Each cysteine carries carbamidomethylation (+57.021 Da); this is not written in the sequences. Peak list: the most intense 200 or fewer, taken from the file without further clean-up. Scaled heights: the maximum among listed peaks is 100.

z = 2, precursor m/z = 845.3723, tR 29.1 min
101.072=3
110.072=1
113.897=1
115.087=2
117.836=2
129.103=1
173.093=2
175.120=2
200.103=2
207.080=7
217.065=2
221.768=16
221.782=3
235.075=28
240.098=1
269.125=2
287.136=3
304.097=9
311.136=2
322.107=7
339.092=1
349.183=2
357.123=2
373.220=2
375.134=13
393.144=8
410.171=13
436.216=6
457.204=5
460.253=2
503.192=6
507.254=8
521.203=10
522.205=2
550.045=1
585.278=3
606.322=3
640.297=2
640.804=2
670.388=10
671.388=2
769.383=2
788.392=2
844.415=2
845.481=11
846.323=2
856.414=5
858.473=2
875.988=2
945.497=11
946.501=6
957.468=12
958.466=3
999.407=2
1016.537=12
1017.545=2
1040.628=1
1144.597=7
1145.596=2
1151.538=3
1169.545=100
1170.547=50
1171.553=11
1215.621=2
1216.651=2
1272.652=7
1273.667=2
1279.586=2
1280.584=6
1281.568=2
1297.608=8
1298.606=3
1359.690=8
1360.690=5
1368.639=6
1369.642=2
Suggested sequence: M(+15.99)SSAQPDTSYVASSSR, 0.99
Mods: oxidation on M1 | Theoretical neutral mass: 1688.7312 Da | Intensity explained: 69% | Bond coverage: 12 of 15 | Observed mass: 1688.730 Da
Peak annotations:
175.120,y1+ +R
349.183,y3+ +SS
436.216,y4+ +S
507.254,y5+ +A
606.322,y6+ +V
769.383,y7+ +Y
856.414,y8+ +S
957.468,y9+ +T
1169.545,y11+ +PD
585.278,y11++
1297.608,y12+ +Q
1368.639,y13+ +A
235.075,b2+ +M(+15.99)S
322.107,b3+ +S
393.144,b4+ +A
521.203,b5+ +Q
1151.538,y11-H2O+
1279.586,y12-H2O+
1280.584,y12-NH3+
640.297,y12-H2O++
217.065,b2-H2O+
304.097,b3-H2O+
375.134,b4-H2O+
457.204,b5-CH4SO+
503.192,b5-H2O+
207.080,a2+
200.103,internal AQ
269.125,internal SAQ-H2O
287.136,internal SAQ
101.072,Imm-Q
522.205,b5+ M+1
640.804,y12-H2O++ M+1
958.466,y9+ M+1
1170.547,y11+ M+1
1171.553,y11+ M+2
1298.606,y12+ M+1
1369.642,y13+ M+1

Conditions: Taxon: Homo sapiens. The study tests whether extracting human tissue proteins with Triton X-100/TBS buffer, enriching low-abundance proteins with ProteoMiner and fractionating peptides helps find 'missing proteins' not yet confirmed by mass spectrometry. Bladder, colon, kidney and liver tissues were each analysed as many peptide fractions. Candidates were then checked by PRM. Sample details: material: bladder tissue; method: LC-MS/MS, Q Exactive HF. The fragments were produced by HCD.